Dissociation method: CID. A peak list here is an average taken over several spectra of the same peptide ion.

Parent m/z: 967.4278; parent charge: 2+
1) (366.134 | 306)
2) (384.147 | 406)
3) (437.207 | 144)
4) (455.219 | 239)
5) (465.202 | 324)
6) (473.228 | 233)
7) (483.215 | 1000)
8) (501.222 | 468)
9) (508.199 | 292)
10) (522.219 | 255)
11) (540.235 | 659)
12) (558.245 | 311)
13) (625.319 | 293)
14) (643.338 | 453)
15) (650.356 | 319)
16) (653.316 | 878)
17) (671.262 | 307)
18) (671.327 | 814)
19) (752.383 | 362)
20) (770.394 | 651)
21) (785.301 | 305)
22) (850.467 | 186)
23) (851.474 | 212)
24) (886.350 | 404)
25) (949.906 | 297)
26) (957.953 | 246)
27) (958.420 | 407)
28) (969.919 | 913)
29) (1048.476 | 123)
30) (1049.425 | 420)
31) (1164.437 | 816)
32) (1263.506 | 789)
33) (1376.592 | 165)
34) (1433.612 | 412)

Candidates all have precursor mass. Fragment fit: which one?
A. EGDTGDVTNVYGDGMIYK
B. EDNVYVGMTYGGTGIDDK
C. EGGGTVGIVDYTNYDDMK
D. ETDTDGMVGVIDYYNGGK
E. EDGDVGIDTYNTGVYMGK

Best fit: C

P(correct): 99%
Peak labels:
* 508.199 = y4
* 671.262 = y5
* 785.301 = y6
* 886.350 = y7
* 1049.425 = y8
* 1164.437 = y9
* 1263.506 = y10
* 1376.592 = y11
* 1433.612 = y12
* 501.222 = b6
* 558.245 = b7
* 671.327 = b8
* 770.394 = b9
* 1048.476 = b11
* 384.147 = b5-H2O
* 483.215 = b6-H2O
* 540.235 = b7-H2O
* 653.316 = b8-H2O
* 752.383 = b9-H2O
* 473.228 = a6
* 643.338 = a8
* 958.420 = prec-H2O++